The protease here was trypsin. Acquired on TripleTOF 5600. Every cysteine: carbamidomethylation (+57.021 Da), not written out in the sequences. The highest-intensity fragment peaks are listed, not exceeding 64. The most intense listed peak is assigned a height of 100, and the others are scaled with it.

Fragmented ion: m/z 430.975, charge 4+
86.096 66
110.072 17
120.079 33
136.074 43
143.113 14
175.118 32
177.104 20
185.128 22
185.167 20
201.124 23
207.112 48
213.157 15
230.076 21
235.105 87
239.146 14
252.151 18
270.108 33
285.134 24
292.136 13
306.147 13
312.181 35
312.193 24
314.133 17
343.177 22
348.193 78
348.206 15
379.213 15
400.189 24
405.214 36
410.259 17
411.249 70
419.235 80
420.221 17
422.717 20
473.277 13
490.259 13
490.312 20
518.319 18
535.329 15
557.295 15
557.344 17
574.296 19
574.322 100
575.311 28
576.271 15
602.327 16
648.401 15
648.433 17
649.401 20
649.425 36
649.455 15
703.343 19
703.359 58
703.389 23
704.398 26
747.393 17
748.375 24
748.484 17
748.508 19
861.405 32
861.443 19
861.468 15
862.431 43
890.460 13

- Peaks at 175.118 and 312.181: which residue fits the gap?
  Here the gap is 137.063, a match for histidine (H) with its residue mass of 137.059.

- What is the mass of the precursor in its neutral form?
  With 1.00728 as the proton mass, (m/z − 1.00728) × 4 = 1719.871 Da.

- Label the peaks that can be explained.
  [(86.096, "immonium L/I"), (110.072, "immonium H"), (136.074, "immonium Y"), (175.118, "y(1)"), (207.112, "a(2)"), (235.105, "b(2)"), (312.181, "y(2)"), (343.177, "y(5)-H2O²⁺"), (348.193, "b(3)"), (411.249, "y(3)"), (419.235, "b(4)"), (557.295, "y(4)-NH3"), (574.296, "precursor³⁺"), (574.322, "y(4)"), (703.359, "y(5)"), (861.405, "y(7)")]

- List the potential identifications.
  YAIAVNDLGTEYVHR
Probability: 99%
Alternatives: none close

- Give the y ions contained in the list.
  y1, y2, y3, y4, y5 and y7.

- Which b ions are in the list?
  b2, b3 and b4.